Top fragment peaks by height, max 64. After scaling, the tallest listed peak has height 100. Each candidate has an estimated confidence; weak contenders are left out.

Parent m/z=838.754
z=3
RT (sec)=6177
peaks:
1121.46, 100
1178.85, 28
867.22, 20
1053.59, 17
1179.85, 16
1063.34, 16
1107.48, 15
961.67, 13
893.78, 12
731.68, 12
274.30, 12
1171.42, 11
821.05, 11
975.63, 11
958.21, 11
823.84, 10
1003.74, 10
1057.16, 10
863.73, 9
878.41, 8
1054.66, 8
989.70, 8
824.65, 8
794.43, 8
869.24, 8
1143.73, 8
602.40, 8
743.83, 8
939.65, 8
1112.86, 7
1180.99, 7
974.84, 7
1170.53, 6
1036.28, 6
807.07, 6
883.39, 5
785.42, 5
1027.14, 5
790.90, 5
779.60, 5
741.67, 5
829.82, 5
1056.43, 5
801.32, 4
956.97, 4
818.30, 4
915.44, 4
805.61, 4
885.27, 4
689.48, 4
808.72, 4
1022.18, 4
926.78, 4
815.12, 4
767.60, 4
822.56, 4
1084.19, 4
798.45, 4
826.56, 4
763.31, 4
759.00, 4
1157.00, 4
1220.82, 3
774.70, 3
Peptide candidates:
#1 (tmt)-C(cam)FTFTASFNRPNLYYEVR, probability 99%
Chemical formula: C113[13C]4H169N28[15N]O31S
Cleavages seen: 10 of 17
From protein: ATP-dependent DNA helicase Q1 (RECQL, P46063)
Position in protein: 274-291
Residues the ladder does not order: T3-F4, S7-R10, P11-L13
Peaks accounted for: 274.30 [y2], 1053.59 [y8], 779.60 [y12^2+], 815.12 [y13^2+], 989.70 [y16^2+], 1063.34 [y17^2+], 785.42 [b4], 731.68 [b10^2+], 893.78 [b13^2+], 1056.43 [b15^2+], 1121.46 [b16^2+], 1170.53 [b17^2+], 1054.66 [y8 isotope]

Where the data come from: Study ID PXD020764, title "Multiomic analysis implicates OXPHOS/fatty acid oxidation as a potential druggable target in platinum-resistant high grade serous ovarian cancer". Source species: Homo sapiens. Cell lysates digested, acetyl-lysine peptides enriched with an antibody, TMT-10plex labelled with a pooled bridge channel, analysed by LC-MS/MS on an Orbitrap Fusion. Sample conditions: material: cells; health: high grade serous ovarian cancer; extract: acetyl-lysine peptide enrichment (acetylome); multiplexed conditions: cell line pairs (platinum-sensitive and resistant), carboplatin 8 h, 24 h or vehicle, plus bridge channel. Cleaved with trypsin. The instrument in this experiment was Orbitrap Fusion; ions were fragmented by CID. Fragment m/z values are accurate only to about 0.5.